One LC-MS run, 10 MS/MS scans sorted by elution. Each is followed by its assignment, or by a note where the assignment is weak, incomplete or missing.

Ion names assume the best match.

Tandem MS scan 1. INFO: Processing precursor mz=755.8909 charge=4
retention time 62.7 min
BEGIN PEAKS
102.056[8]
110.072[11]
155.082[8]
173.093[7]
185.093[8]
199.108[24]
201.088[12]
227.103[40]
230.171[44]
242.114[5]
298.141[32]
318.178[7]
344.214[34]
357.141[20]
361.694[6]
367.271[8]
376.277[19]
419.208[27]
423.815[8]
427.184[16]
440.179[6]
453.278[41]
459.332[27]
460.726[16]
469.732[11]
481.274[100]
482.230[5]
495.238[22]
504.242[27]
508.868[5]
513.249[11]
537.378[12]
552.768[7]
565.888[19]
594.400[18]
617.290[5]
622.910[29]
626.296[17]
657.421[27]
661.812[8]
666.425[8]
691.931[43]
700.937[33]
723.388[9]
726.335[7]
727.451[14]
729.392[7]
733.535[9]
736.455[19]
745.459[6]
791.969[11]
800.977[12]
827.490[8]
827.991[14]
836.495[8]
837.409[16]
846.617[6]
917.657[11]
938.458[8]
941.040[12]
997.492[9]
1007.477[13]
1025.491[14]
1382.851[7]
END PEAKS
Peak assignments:
y1 +K[TMT6plex]: 376.277
y2 +K[TMT6plex]: 733.535
y2++: 367.271
y3 +L: 846.617
y3++: 423.815
y4 +A: 917.657
y4++: 459.332
y5++ +V: 508.868
y6++ +G: 537.378
y7++ +G: 565.888
y8++ +G: 594.400
y9++ +G: 622.910
y10++ +S: 666.425
b1 +[TMT6plex]-N: 344.214
b2 +H: 481.274
b4++ +PG: 318.178
b5++ +S: 361.694
b6 +D: 837.409
b6++: 419.208
b7 +T: 938.458
b7++: 469.732
b8 +S: 1025.491
b8++: 513.249
b10++ +PE: 626.296
b11++ +A: 661.812
b12++ +E: 726.335
y10-H2O++: 657.421
y11-H3PO4++: 700.937
y12-H3PO4++: 736.455
y13-H3PO4++: 800.977
y14-H3PO4++: 836.495
b7-H2O++: 460.726
b8-H2O: 1007.477
b8-H2O++: 504.242
b9-H2O++: 552.768
b10-H2O++: 617.290
a2: 453.278
a8: 997.492
int(PG): 155.082
int(EA-CO): 173.093
int(SP): 185.093
int(PE-CO): 199.108
int(EA): 201.088
int(PE): 227.103
int(PGS): 242.114
int(PEA): 298.141
int(PGSD): 357.141
int(PEAE): 427.184
Imm-E: 102.056
Imm-H: 110.072
cleaved tag: 230.171
Suggested sequence: [TMT6plex]-NHPGSDTSPEAEAS[Phospho]SGGGGVALK[TMT6plex]K[TMT6plex]
Estimated confidence: 55%
Runners-up: [TMT6plex]-NHPGSDTSPEAEASS[Phospho]GGGGVALK[TMT6plex]K[TMT6plex] - 45%
Positional isomers that this scan does not fully resolve.
Species: Mus musculus

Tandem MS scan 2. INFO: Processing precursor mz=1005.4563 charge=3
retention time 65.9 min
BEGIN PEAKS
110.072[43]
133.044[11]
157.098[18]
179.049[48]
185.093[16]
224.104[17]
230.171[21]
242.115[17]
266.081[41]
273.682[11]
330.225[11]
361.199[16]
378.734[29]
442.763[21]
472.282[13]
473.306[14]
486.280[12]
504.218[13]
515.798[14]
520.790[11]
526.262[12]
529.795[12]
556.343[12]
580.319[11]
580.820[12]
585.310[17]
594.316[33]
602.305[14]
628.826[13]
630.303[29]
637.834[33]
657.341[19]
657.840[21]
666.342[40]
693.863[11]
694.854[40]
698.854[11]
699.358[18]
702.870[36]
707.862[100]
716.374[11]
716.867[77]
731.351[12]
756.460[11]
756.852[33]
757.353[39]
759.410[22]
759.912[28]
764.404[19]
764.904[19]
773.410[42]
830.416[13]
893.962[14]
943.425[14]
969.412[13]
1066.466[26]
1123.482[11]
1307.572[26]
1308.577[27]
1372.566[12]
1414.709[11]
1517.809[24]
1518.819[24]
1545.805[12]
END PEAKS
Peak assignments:
y1 +C[Carbamidomethyl]: 179.049
y2 +S: 266.081
b2 +[TMT6plex]-SR: 473.306
y9-CH4SO: 969.412
y10-CH4SO: 1066.466
y11-CH4SO: 1123.482
y13-CH4SO: 1307.572
b3-H2O: 556.343
b5-H3PO4: 756.460
b5-H3PO4++: 378.734
b6-H3PO4++: 442.763
b7-H3PO4++: 486.280
b7-H2O++: 526.262
b8-H3PO4++: 529.795
b9-H3PO4++: 594.316
b10-H3PO4++: 637.834
b11-H3PO4++: 666.342
b12-H3PO4++: 716.867
b12-H2O++: 756.852
b12-NH3++: 757.353
b13-H3PO4: 1545.805
b13-H3PO4++: 773.410
b16-H3PO4++: 893.962
int(PS-CO): 157.098
int(PS): 185.093
int(PSG-H2O): 224.104
int(PSG): 242.115
Imm-H: 110.072
Imm-C(cam): 133.044
cleaved tag: 230.171
y13-CH4SO M+1: 1308.577
Suggested sequence: [TMT6plex]-SRTLS[Phospho]QSSESGTLPSGPPGHTM[Oxidation]EVSC[Carbamidomethyl]
Estimated confidence: 55%
Runners-up: [TMT6plex]-SRT[Phospho]LSQSSESGTLPSGPPGHTM[Oxidation]EVSC[Carbamidomethyl] - 25%; [TMT6plex]-S[Phospho]RTLSQSSESGTLPSGPPGHTM[Oxidation]EVSC[Carbamidomethyl] - 15%
Positional isomers that this scan does not fully resolve.
Species: Mus musculus

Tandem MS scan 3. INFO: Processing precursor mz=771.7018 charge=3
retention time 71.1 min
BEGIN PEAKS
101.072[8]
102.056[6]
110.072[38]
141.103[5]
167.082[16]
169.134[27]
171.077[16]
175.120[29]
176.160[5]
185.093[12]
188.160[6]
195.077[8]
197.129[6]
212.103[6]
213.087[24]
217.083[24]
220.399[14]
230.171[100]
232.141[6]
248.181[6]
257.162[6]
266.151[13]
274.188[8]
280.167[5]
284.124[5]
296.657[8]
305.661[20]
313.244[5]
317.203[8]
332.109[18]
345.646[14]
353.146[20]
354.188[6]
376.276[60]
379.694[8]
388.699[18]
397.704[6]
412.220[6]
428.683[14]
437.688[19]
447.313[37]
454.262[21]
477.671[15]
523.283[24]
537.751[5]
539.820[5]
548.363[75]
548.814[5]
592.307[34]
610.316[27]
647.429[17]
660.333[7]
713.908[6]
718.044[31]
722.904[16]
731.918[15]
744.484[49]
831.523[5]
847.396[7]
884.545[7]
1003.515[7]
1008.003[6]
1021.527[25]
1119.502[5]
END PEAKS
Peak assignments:
y1 +K[TMT6plex]: 376.276
y2 +A: 447.313
y3 +T: 548.363
y4 +V: 647.429
y5 +P: 744.484
b1 +[TMT6plex]-S: 317.203
b2 +H: 454.262
b8: 1119.502
y7-H3PO4: 884.545
y9-H3PO4++: 548.814
b3-H3PO4: 523.283
b4-H3PO4: 610.316
b4-H3PO4++: 305.661
b4-H2O++: 345.646
b5-H3PO4++: 354.188
b6-H3PO4++: 397.704
b6-H2O++: 437.688
b8-H3PO4: 1021.527
int(SP-H2O): 167.082
int(PV-CO): 169.134
int(SP): 185.093
int(PV): 197.129
int(NP): 212.103
int(PD): 213.087
int(PDA): 284.124
int(PSLN): 412.220
Imm-H: 110.072
cleaved tag: 230.171
Suggested sequence: [TMT6plex]-SHS[Phospho]SPSLNPDAS[Phospho]PVTAK[TMT6plex]
Estimated confidence: 50%
Runners-up: [TMT6plex]-SHSS[Phospho]PSLNPDAS[Phospho]PVTAK[TMT6plex] - 50%
Positional isomers that this scan does not fully resolve.
Species: Mus musculus

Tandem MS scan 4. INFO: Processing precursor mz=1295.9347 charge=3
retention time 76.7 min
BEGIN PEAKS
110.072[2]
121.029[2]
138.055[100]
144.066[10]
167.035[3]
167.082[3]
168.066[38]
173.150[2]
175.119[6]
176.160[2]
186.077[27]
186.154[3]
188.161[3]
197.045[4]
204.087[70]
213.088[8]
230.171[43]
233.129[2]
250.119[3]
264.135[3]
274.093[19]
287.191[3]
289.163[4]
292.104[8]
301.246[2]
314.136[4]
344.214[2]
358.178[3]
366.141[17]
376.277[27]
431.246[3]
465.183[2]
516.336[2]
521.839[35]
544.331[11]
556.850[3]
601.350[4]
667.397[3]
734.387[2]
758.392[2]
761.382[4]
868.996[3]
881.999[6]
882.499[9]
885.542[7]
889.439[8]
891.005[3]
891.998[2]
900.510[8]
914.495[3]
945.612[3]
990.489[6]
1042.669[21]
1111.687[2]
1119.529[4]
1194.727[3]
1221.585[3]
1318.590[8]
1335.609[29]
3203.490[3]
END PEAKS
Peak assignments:
y1 +K[TMT6plex]: 376.277
y4 +PK[TMT6plex]D: 945.612
y5 +P: 1042.669
y5++: 521.839
b1 +[TMT6plex]-G: 287.191
b2 +G: 344.214
b3 +S: 431.246
b4 +L: 544.331
b5 +G: 601.350
b6 +C[Carbamidomethyl]: 761.382
b7 +Q: 889.439
b8 +T: 990.489
b9 +E: 1119.529
b11 +TD: 1335.609
y6-H3PO4: 1111.687
b11-NH3: 1318.590
a4: 516.336
int(TDP): 314.136
int(PPY): 358.178
int(PYM[Oxidation]G): 465.183
int(PPK[TMT6plex]D): 667.397
cleaved tag: 230.171
Suggested sequence: [TMT6plex]-GGSLGC[Carbamidomethyl]QTETDPDTQS[Phospho]PPYM[Oxidation]GATS[Phospho]PPK[TMT6plex]DK[TMT6plex]
Estimated confidence: 55%
Runners-up: [TMT6plex]-GGSLGC[Carbamidomethyl]QTETDPDT[Phospho]QSPPYM[Oxidation]GATS[Phospho]PPK[TMT6plex]DK[TMT6plex] - 15%; [TMT6plex]-GGSLGC[Carbamidomethyl]QTETDPDTQSPPY[Phospho]M[Oxidation]GATS[Phospho]PPK[TMT6plex]DK[TMT6plex] - 15%; [TMT6plex]-GGSLGC[Carbamidomethyl]QTETDPDTQSPPYM[Oxidation]GAT[Phospho]S[Phospho]PPK[TMT6plex]DK[TMT6plex] - 5%
Positional isomers that this scan does not fully resolve.
Species: Mus musculus

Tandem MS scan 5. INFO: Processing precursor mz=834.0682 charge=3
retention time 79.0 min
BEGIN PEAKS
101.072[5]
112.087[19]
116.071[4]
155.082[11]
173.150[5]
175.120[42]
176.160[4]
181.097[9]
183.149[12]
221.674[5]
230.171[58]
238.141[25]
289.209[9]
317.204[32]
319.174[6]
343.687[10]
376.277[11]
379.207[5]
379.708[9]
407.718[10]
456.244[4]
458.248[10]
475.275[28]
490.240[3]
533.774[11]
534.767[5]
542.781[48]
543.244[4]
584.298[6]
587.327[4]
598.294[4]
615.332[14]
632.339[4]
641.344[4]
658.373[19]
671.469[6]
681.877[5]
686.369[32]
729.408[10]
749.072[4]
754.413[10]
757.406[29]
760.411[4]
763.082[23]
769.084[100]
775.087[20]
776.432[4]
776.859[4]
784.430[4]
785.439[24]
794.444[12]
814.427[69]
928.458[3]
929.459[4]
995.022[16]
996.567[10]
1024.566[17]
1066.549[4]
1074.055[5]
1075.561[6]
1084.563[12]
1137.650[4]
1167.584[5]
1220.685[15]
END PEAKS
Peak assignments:
y1 +R: 175.120
y4 +GSR: 475.275
y4++: 238.141
y9++: 543.244
b1 +[TMT6plex]-S: 317.204
b5: 615.332
b6 +A: 686.369
b7 +A: 757.406
b8 +G: 814.427
b10 +PL: 1024.566
b11 +L: 1137.650
y4-NH3: 458.248
y6-NH3++: 343.687
y10-H3PO4++: 542.781
b12-H3PO4: 1220.685
a1: 289.209
a6: 658.373
a7: 729.408
a10: 996.567
int(GP): 155.082
Imm-Q: 101.072
Imm-R-NH3: 112.087
cleaved tag: 230.171
Suggested sequence: [TMT6plex]-SPSGGAAGPLLT[Phospho]PS[Phospho]QSLDGSRR
Estimated confidence: 55%
Runners-up: [TMT6plex]-SPSGGAAGPLLT[Phospho]PSQS[Phospho]LDGSRR - 45%
Positional isomers that this scan does not fully resolve.
Species: Mus musculus

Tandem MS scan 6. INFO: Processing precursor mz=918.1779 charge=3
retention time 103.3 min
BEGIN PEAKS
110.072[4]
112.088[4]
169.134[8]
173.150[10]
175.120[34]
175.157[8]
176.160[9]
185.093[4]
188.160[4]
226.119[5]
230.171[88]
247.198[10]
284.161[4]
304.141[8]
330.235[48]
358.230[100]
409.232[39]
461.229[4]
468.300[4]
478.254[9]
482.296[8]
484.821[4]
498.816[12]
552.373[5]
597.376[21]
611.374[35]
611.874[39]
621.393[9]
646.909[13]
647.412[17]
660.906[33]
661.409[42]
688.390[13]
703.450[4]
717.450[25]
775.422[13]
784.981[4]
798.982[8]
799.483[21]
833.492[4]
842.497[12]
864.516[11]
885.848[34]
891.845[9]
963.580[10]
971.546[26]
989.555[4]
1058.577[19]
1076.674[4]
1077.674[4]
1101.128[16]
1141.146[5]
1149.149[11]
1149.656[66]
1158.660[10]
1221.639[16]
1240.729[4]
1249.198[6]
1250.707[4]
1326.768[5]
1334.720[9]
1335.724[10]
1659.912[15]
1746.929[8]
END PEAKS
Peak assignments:
y1 +R: 175.120
y3 +PH: 409.232
b1 +[TMT6plex]-Q: 358.230
b5++: 498.816
b7++ +PQ: 611.374
b8++ +V: 660.906
b9++ +L: 717.450
b10++ +Y: 798.982
b11++ +S: 842.497
y4-H3PO4: 478.254
y6-H3PO4: 688.390
y7-H3PO4: 775.422
y9-H3PO4: 971.546
y10-H3PO4: 1058.577
y11-H3PO4: 1221.639
y12-H3PO4: 1334.720
y19-H3PO4++: 1149.149
b11-H2O++: 833.492
a1: 330.235
int(SP): 185.093
int(PQ): 226.119
int(SPV): 284.161
int(PPK[TMT6plex]): 552.373
int(PPK[TMT6plex]SPQ): 864.516
Imm-H: 110.072
Imm-R-NH3: 112.088
cleaved tag: 230.171
b7++ M+1: 611.874
b8++ M+1: 661.409
y12-H3PO4 M+1: 1335.724
Suggested sequence: [TMT6plex]-QPPK[TMT6plex]SPQVLYSPVSPLS[Phospho]PHR
Estimated confidence: 99%
Runners-up: none
Species: Mus musculus

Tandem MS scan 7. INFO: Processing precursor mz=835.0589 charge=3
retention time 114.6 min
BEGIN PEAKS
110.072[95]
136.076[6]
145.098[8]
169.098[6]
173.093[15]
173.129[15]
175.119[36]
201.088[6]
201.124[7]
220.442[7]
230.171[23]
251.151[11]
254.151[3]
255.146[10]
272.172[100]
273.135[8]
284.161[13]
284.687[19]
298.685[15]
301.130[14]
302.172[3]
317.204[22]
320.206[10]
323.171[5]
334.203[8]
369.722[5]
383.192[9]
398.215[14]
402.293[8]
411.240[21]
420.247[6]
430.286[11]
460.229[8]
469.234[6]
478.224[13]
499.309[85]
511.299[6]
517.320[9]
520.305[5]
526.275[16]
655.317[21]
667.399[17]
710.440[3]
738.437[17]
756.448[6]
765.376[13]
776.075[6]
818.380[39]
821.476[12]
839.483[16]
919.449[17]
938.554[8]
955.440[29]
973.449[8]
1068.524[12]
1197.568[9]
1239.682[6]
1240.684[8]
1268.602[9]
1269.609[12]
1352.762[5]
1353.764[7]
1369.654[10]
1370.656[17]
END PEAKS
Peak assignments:
y1 +R: 175.119
y2 +P: 272.172
b1 +[TMT6plex]-S: 317.204
b2 +L: 430.286
b5 +S[Phospho]PA: 765.376
y2-NH3: 255.146
y4-H3PO4: 398.215
y5-H3PO4: 526.275
y6-H3PO4: 655.317
y7-H3PO4: 818.380
y8-H3PO4: 955.440
y8-H3PO4++: 478.224
y9-H3PO4: 1068.524
y10-H3PO4: 1197.568
y11-H3PO4: 1268.602
y12-H3PO4: 1369.654
b3-H3PO4: 499.309
b5-H3PO4: 667.399
b6-H3PO4: 738.437
b7-H3PO4: 839.483
b7-H2O: 919.449
b8-H3PO4: 938.554
b11-H3PO4: 1239.682
b12-H3PO4: 1352.762
a2: 402.293
int(AT-CO): 145.098
int(PA): 169.098
int(AT): 173.093
int(TV-CO): 173.129
int(AE): 201.088
int(TV): 201.124
int(LH): 251.151
int(HY-CO): 273.135
int(TVT-H2O): 284.161
int(HY): 301.130
int(TVT): 302.172
Imm-H: 110.072
Imm-Y: 136.076
cleaved tag: 230.171
b11-H3PO4 M+1: 1240.684
y11-H3PO4 M+1: 1269.609
b12-H3PO4 M+1: 1353.764
Suggested sequence: [TMT6plex]-SLS[Phospho]PAATVTAELHYEQGS[Phospho]PR
Estimated confidence: 99%
Runners-up: none
Species: Mus musculus

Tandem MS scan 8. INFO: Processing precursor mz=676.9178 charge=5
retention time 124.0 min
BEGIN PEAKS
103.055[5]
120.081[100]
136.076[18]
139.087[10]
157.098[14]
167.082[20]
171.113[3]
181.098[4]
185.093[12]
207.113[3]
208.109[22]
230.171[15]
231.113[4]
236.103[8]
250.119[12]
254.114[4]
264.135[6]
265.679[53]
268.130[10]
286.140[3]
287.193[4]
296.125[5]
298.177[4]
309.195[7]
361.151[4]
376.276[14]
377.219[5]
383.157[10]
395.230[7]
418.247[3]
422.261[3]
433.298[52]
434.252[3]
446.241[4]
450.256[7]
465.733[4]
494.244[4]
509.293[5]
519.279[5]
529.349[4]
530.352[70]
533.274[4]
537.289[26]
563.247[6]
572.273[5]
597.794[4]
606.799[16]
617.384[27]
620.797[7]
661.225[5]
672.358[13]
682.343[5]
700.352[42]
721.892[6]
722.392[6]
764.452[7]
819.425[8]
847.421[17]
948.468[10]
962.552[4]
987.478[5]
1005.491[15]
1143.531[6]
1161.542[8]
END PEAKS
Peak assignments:
y1 +K[TMT6plex]: 376.276
y2 +G: 433.298
y3 +P: 530.352
y3++: 265.679
y4 +S: 617.384
y4++: 309.195
y5 +F: 764.452
y7 +PT: 962.552
b1 +[TMT6plex]-G: 287.193
b2 +Y: 450.256
b3 +S: 537.289
b4 +Y: 700.352
b5 +F: 847.421
b6 +T: 948.468
b7 +G: 1005.491
b3-H2O: 519.279
b4-H2O: 682.343
b7-H2O: 987.478
b9-H3PO4: 1161.542
a2: 422.261
a3: 509.293
a4: 672.358
a5: 819.425
int(PS-CO): 157.098
int(PS-H2O): 167.082
int(PS): 185.093
int(PST-H2O): 268.130
int(PST): 286.140
Imm-F: 120.081
Imm-Y: 136.076
cleaved tag: 230.171
Suggested sequence: [TMT6plex]-GYSYFTGSS[Phospho]PPLS[Phospho]PSTPSESPTFSPGK[TMT6plex]
Estimated confidence: 25%
Runners-up: [TMT6plex]-GYSYFTGSS[Phospho]PPLSPSTPSES[Phospho]PTFSPGK[TMT6plex] - 25%; [TMT6plex]-GYSYFTGSS[Phospho]PPLSPST[Phospho]PSESPTFSPGK[TMT6plex] - 15%; [TMT6plex]-GYSYFTGSS[Phospho]PPLSPS[Phospho]TPSESPTFSPGK[TMT6plex] - 5%
Positional isomers that this scan does not fully resolve.

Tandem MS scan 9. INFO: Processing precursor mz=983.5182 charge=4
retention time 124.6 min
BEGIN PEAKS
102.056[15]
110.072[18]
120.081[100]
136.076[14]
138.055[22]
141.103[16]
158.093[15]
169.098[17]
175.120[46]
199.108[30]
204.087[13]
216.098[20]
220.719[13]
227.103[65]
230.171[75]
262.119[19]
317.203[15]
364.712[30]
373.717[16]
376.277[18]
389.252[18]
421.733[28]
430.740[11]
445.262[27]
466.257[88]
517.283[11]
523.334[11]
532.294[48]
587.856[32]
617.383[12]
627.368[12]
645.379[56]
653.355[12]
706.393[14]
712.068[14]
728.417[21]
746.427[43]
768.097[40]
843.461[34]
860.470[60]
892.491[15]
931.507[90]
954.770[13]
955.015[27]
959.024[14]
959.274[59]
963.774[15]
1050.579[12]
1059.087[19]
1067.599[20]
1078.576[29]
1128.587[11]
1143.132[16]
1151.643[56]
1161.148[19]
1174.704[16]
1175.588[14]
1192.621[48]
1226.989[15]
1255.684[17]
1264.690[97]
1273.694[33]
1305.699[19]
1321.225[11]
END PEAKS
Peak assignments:
y1 +R: 175.120
y3 +TI: 389.252
y7++: 523.334
y8 +E: 1174.704
y8++: 587.856
b1 +[TMT6plex]-S: 317.203
b2 +Q: 445.262
b3 +S: 532.294
b4 +L: 645.379
b5 +T: 746.427
b6 +N: 860.470
b7 +A: 931.507
b8 +F: 1078.576
b9 +N: 1192.621
b10 +L: 1305.699
y1-NH3: 158.093
y14-H3PO4++: 892.491
y17-H3PO4++: 1067.599
y19-H3PO4++: 1151.643
y21-H3PO4++: 1264.690
y22-H3PO4++: 1321.225
b4-H2O: 627.368
b5-H2O: 728.417
b9-NH3: 1175.588
a4: 617.383
a8: 1050.579
prec-H3PO4++++: 959.024
int(PA-CO): 141.103
int(PA): 169.098
int(PE-CO): 199.108
int(QS): 216.098
int(PE): 227.103
int(FN): 262.119
Imm-E: 102.056
Imm-F: 120.081
cleaved tag: 230.171
prec-H3PO4++++ M+1: 959.274
Suggested sequence: [TMT6plex]-SQSLTNAFNLPEPAPPRPSLS[Phospho]QDEVK[TMT6plex]AETIR
Estimated confidence: 55%
Runners-up: [TMT6plex]-SQSLTNAFNLPEPAPPRPS[Phospho]LSQDEVK[TMT6plex]AETIR - 45%
Positional isomers that this scan does not fully resolve.
Species: Mus musculus

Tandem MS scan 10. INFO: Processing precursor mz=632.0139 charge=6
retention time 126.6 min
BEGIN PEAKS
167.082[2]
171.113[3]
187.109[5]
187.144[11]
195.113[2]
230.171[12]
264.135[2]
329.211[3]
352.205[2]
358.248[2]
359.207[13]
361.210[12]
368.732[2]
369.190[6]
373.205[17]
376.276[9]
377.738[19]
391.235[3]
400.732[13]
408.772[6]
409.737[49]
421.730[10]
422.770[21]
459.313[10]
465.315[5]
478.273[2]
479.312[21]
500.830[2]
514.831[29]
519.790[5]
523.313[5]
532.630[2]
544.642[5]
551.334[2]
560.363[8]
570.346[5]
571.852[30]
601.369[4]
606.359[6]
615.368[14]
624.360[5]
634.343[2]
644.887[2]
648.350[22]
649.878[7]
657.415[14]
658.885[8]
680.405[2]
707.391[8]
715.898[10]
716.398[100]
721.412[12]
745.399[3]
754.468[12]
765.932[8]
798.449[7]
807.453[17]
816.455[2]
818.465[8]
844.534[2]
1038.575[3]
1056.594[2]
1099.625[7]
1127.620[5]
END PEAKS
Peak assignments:
y1 +K[TMT6plex]: 376.276
y2 +M[Oxidation]: 523.313
y3 +T: 624.360
y4 +P: 721.412
y4++: 361.210
y5 +P: 818.465
y5++: 409.737
b2++ +[TMT6plex]-K[TMT6plex]Q: 358.248
b3 +E: 844.534
b3++: 422.770
b4++ +L: 479.312
b5++ +A: 514.831
b6++ +N: 571.852
b7++ +S: 615.368
b8++ +S: 658.885
b9++ +D: 716.398
b10++ +V: 765.932
b11++ +T: 816.455
y2-CH4SO: 459.313
y3-CH4SO: 560.363
y4-CH4SO: 657.415
y4-CH4SO++: 329.211
y4-H2O++: 352.205
y5-CH4SO: 754.468
y5-CH4SO++: 377.738
y5-H2O++: 400.732
b8-H2O++: 649.878
b9-H2O++: 707.391
b11-H2O++: 807.453
int(PP): 195.113
int(PDR): 369.190
cleaved tag: 230.171
Suggested sequence: [TMT6plex]-K[TMT6plex]QELANSSDVTLPDRPLS[Phospho]PPLTAPPTM[Oxidation]K[TMT6plex]
Estimated confidence: 70%
Runners-up: [TMT6plex]-K[TMT6plex]QELANSSDVTLPDRPLSPPLT[Phospho]APPTM[Oxidation]K[TMT6plex] - 15%; [TMT6plex]-K[TMT6plex]QELANSSDVT[Phospho]LPDRPLSPPLTAPPTM[Oxidation]K[TMT6plex] - 10%
Positional isomers that this scan does not fully resolve.
Species: Mus musculus

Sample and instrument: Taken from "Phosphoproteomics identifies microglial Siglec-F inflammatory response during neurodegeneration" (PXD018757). The sample material stems from Mus musculus. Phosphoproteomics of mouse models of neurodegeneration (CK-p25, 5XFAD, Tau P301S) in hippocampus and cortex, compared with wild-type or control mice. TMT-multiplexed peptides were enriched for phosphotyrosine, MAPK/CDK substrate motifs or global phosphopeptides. Protease for the digest: trypsin. The fragmentation method was HCD.